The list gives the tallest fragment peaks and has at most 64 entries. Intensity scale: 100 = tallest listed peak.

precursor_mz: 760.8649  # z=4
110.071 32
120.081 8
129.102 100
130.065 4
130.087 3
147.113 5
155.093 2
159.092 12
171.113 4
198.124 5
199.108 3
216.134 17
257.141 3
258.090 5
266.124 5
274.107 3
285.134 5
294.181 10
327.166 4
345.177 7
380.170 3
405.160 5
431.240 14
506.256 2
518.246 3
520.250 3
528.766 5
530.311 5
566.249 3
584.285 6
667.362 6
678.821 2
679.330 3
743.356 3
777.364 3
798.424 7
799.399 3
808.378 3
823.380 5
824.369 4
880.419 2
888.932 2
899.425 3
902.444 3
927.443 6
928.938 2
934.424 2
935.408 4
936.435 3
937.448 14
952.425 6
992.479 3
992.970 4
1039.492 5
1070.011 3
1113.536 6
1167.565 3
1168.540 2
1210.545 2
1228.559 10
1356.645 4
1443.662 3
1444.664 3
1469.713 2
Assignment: SKEGSIWNHQPC(cam)FLKDWEMHVHFK - confident
Chemical formula: C139H198N38O36S2
Mass error: +1.1 ppm
Intensity explained: 83%
Backbone bonds with an ion: 17 of 23
Protein match: Vesicular integral-membrane protein VIP36 (LMAN2, Q12907)
Residues: 96-119
Precursor neutral mass: 3039.430 Da
Order taken from the database: S1-K2, S5-N8, C12-F13, E18-M19
Explained peaks: y1 (147.113) | y2 (294.181) | y3 (431.240) | y4 (530.311) | y5 (667.362) | y7 (927.443) | y8 (1113.536) | y9 (1228.559) | y10 (1356.645) | y10^2 (678.821) | y11 (1469.713) | y13^2 (888.932) | y14^2 (937.448) | y16^2 (1070.011) | y20^3 (880.419) | y21^3 (899.425) | b2 (216.134) | b3 (345.177) | b8 (902.444) | b9 (1039.492) | b9^2 (520.250) | b10 (1167.565) | b10^2 (584.285) | y1-H2O (129.102) | y1-NH3 (130.087) | y4-NH3^2 (257.141) | y9-H2O (1210.545) | y14-NH3^2 (928.938) | y15-H2O^2 (992.479) | y15-NH3^2 (992.970) | b2-H2O (198.124) | b2-NH3 (199.108) | b3-H2O (327.166) | b13-H2O^2 (777.364) | internal PC(cam) (258.090) | internal HQ (266.124) | internal HF (285.134) | internal NHQ (380.170) | internal PC(cam)F (405.160) | internal PC(cam)FL (518.246) | internal WNHQ (566.249) | immonium H (110.071) | immonium F (120.081) | immonium W (159.092)

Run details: The sample was sourced from Homo sapiens. For digestion, trypsin was used. Fragmentation | HCD.